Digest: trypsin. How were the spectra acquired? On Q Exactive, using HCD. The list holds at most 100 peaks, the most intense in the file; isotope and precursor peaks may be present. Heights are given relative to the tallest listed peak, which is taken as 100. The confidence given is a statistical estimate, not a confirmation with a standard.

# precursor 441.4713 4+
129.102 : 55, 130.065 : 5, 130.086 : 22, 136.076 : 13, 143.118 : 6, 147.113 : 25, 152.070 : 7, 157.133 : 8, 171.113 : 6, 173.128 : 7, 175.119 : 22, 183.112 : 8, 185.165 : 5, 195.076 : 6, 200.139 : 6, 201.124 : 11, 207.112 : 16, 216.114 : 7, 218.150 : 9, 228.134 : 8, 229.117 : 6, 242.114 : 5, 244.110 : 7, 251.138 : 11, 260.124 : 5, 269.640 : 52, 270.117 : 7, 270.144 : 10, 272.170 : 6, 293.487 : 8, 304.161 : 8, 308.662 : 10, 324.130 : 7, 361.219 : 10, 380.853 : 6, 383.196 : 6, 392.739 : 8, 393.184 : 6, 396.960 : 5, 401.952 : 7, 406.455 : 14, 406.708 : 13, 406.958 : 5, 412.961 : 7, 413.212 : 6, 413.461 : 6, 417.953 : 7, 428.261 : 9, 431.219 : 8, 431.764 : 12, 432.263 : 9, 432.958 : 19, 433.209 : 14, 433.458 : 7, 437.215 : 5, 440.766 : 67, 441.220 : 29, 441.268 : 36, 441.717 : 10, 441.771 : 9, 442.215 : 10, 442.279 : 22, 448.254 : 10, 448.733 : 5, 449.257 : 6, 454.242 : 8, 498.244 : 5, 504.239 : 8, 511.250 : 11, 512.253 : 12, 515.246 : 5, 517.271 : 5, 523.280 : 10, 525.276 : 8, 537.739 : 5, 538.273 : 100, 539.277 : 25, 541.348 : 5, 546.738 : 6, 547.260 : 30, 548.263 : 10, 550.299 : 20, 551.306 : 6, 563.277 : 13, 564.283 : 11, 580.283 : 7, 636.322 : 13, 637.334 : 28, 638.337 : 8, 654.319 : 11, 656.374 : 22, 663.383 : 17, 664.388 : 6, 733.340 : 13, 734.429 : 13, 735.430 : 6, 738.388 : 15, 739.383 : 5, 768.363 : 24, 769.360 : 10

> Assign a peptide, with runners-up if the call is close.
  NPTRPGPM(ox)SATVPHER: 99%

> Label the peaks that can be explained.
y1	175.119
y2	304.161
y4	538.273
y4++	269.640
y6	738.388
y8++	448.733
y10+++	380.853
y15++++	412.961
b2-NH3	195.076
b10-H2O++	504.239
precursor-NH3++++	437.215
internal-SAT-H2O	242.114
internal-SAT	260.124
y4++ 13C	270.144
y15++++ 13C	413.212
y15++++ 13C2	413.461
y4 13C	539.277